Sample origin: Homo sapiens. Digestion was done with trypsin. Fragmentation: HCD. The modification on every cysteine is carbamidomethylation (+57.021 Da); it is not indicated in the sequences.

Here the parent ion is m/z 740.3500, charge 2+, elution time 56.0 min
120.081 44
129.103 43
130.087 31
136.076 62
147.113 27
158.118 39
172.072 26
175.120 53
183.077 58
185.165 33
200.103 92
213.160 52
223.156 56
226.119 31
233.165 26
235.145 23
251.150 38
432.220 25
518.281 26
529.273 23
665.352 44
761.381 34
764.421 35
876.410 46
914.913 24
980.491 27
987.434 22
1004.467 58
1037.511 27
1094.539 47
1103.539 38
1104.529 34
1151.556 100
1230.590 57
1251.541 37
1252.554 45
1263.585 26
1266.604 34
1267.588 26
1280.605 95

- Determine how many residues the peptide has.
  14 amino acid residues.

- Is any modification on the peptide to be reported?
  Affirmative: deamidation on Q11.

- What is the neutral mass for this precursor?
  Computed: 1478.685 Da. Method: (m/z − 1.00728) × 2.

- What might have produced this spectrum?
  1. AQEGGGSEVFQ(deam)ELK (very high)

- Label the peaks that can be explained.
  immonium F 120.081
y1-H2O 129.103
y1-NH3 130.087
y1 147.113
internal GGG 172.072
b2-NH3 183.077
b2 200.103
y4 518.281
y5 665.352
y6 764.421
y8 980.491
y9 1037.511
y10 1094.539
y11 1151.556
y12-NH3 1263.585
y12 1280.605

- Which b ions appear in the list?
  b2.

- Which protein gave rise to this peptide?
  Protein FAM98A (FAM98A, Q8NCA5), residues 134 to 147.

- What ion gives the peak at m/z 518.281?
  m/z 518.281: y4, the last 4 residues (QELK), charge 1+.

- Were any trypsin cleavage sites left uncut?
  None.